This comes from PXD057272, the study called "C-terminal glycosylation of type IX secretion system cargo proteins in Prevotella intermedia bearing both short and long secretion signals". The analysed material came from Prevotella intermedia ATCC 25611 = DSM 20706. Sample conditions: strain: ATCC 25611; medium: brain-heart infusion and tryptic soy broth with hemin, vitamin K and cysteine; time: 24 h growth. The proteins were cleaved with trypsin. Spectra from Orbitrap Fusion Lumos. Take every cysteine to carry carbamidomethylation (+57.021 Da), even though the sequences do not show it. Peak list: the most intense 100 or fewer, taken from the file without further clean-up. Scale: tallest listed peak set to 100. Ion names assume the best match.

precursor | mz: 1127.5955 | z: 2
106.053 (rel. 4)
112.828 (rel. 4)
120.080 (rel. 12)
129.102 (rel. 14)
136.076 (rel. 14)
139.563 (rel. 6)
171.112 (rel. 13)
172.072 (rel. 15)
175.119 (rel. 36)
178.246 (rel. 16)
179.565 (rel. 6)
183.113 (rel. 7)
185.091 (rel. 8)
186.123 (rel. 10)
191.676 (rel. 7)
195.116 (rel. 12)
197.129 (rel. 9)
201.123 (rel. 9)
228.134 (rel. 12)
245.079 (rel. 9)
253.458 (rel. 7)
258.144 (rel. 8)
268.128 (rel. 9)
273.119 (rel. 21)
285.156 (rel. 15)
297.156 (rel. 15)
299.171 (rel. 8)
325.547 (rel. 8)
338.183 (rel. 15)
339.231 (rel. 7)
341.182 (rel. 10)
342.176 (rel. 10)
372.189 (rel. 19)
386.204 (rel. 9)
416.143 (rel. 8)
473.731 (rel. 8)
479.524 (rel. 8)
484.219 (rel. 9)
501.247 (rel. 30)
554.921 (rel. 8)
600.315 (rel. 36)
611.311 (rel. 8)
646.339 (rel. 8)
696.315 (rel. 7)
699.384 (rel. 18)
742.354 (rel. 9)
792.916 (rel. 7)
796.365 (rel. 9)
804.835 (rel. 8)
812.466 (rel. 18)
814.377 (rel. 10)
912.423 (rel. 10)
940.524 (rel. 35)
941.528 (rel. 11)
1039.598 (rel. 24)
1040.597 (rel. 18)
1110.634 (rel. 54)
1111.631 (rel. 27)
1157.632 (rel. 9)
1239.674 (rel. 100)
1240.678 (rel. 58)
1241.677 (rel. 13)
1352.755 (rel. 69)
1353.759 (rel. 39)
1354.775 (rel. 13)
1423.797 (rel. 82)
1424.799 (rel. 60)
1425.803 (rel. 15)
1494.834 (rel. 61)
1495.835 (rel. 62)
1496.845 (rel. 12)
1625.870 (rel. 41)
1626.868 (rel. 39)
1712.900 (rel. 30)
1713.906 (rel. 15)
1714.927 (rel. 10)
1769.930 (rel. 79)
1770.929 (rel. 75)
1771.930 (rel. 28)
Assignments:
175.119,y1
338.183,y2
501.247,y3
600.315,y4
699.384,y5
812.466,y6
940.524,y7
1039.598,y8
1110.634,y9
1239.674,y10
1352.755,y11
1423.797,y12
1494.834,y13
1625.870,y14
1712.900,y15
1769.930,y16
201.123,b2
372.189,b4
484.219,y3-NH3
183.113,b2-H2O
297.156,b3-H2O
611.311,b7-H2O
742.354,b8-H2O
814.377,b9-NH3
171.112,GL internal
172.072,NG internal
228.134,VQ internal
258.144,LGS internal
273.119,TNG internal
285.156,NGL internal
299.171,AVQ internal
342.176,NGLG internal
386.204,TNGL internal
136.076,Imm-Y
941.528,y7+i
1040.597,y8+i
1111.631,y9+i
1240.678,y10+i
1241.677,y10+2i
1353.759,y11+i
1424.799,y12+i
1425.803,y12+2i
1495.835,y13+i
1496.845,y13+2i
1626.868,y14+i
1713.906,y15+i
1770.929,y16+i
1771.930,y16+2i
Call: VTNGLGSMAAIEAVQLVVYYR (secure, 99%)
Chemical formula: C101H164N26O30S | Monoisotopic mass: 2253.1827 Da | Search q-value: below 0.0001 | Precursor neutral mass: 2253.176 Da | Order not fixed by the main ion series: V1-T2, N3-G4